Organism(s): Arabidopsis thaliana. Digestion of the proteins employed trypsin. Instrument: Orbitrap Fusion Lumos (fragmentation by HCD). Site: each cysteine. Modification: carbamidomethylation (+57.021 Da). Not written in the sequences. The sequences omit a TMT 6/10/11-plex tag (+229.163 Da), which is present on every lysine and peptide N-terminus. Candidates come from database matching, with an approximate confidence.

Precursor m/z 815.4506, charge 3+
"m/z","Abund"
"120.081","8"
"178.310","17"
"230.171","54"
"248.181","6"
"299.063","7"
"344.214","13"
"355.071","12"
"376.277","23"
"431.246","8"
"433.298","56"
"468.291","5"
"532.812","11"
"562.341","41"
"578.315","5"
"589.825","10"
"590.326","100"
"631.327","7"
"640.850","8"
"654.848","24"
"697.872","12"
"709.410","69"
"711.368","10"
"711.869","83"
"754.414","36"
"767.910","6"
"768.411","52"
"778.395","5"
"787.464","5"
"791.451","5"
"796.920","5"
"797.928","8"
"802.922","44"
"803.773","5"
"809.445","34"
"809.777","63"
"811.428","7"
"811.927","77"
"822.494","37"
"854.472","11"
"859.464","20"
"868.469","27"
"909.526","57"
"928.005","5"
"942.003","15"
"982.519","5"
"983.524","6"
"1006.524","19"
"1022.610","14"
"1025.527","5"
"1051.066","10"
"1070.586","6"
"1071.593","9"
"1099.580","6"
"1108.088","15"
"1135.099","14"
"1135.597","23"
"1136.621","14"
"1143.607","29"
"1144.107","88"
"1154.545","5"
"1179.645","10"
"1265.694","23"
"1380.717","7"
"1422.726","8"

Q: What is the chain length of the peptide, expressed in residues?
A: Peptide length = 15 residues.

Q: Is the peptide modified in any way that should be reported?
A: Nope.

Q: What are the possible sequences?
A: NSFKEDENLSLFEGK
Match probability: 0.99

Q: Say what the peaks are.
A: 120.081 Imm-F | 230.171 tag ion | 344.214 b_1+ | 376.277 y_1+ | 431.246 b_2+ | 433.298 y_2+ | 468.291 b_4++ | 532.812 b_5++ | 562.341 y_3+ | 578.315 b_3+ | 590.326 b_6++ | 654.848 b_7++ | 709.410 y_4+ | 711.869 b_8++ | 768.411 b_9++ | 802.922 b_10-H2O++ | 809.445 precursor-H2O+++ | 809.777 precursor-NH3+++ | 811.927 b_10++ | 822.494 y_5+ | 859.464 b_11-H2O++ | 868.469 b_11++ | 909.526 y_6+ | 942.003 b_12++ | 1006.524 b_13++ | 1022.610 y_7+ | 1051.066 y_14++ | 1179.645 b_6+ | 1265.694 y_9+ | 1380.717 y_10+ | 1422.726 b_8+

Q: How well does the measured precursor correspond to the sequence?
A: Since the calculated m/z is 815.4474, the error works out to +3.9 ppm.

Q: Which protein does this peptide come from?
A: Uncharacterized protein AT4g20720 (F21C20.70, Q9SVH5), residues 305 to 319 (other genes whose proteins hold it: 6).

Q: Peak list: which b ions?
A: b1, b2, b3, b4, b5, b6, b7, b8, b9, b10, b11, b12 and b13.